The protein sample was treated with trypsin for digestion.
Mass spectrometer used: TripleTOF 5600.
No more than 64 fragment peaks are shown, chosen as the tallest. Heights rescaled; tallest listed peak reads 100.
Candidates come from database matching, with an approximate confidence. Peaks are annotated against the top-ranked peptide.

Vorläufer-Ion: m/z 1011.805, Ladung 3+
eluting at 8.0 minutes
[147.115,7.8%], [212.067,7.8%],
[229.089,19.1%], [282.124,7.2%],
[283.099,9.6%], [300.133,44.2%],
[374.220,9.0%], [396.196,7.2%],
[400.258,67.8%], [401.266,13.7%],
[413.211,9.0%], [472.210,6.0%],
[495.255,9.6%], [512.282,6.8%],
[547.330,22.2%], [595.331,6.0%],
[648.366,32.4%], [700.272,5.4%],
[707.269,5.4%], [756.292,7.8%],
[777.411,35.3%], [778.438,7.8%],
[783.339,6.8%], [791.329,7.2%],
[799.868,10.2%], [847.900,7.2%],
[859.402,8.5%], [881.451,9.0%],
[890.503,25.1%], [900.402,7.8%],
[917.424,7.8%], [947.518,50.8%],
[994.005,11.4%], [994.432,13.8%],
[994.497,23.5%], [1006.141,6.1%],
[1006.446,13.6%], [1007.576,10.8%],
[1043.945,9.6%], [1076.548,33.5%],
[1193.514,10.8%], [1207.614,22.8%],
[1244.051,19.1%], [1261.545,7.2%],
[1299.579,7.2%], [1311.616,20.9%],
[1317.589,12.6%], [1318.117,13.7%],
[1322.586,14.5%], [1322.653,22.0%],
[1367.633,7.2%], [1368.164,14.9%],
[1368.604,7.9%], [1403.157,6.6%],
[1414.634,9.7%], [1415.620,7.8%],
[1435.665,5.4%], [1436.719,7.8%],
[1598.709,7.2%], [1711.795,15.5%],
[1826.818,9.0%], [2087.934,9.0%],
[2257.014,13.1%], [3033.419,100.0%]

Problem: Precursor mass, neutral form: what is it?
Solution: 3032.393 Da, which is the difference m/z − 1.00728 multiplied by 3.

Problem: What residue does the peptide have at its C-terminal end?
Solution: Lysine, i.e. K.

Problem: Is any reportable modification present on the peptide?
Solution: Yes, the peptide has carbamidomethylation on C6.

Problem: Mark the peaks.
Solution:
| m/z | ion |
|---|---|
| 147.12 | y_1 |
| 212.07 | b_2-17 |
| 229.09 | b_2 |
| 282.12 | b_3-18 |
| 283.10 | b_3-17 |
| 300.13 | b_3 |
| 396.20 | b_4-17 |
| 400.26 | y_4 |
| 413.21 | b_4 |
| 495.26 | b_5-17 |
| 512.28 | b_5 |
| 547.33 | y_5 |
| 648.37 | y_6 |
| 777.41 | y_7 |
| 791.33 | b_14-17^2 |
| 799.87 | b_14^2 |
| 890.50 | y_8 |
| 947.52 | y_9 |
| 1006.14 | prec-17^3 |
| 1043.95 | b_18^2 |
| 1076.55 | y_10 |
| 1193.51 | b_21^2 |
| 1207.61 | y_11 |
| 1244.05 | b_22^2 |
| 1261.55 | y_22^2 |
| 1317.59 | b_23^2 |
| 1322.65 | y_12 |
| 1367.63 | y_24^2 |
| 1403.16 | y_25^2 |
| 1435.67 | b_26-17^2 |
| 1598.71 | b_14 |
| 1711.80 | b_15 |
| 1826.82 | b_16 |
| 2257.01 | b_20 |
| 3033.42 | prec |

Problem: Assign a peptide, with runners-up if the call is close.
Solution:
- NNAIVC[+57.0215]NIGHFDNEIDMEGLETFPGVK, 99%

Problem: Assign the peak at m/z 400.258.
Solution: m/z 400.258 is identified as y_4, representing the last 4 residues (PGVK), charge 1+.

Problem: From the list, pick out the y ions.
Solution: y1, y4, y5, y6, y7, y8, y9, y10, y11, y12, y22, y24 and y25.

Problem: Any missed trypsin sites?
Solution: None were missed.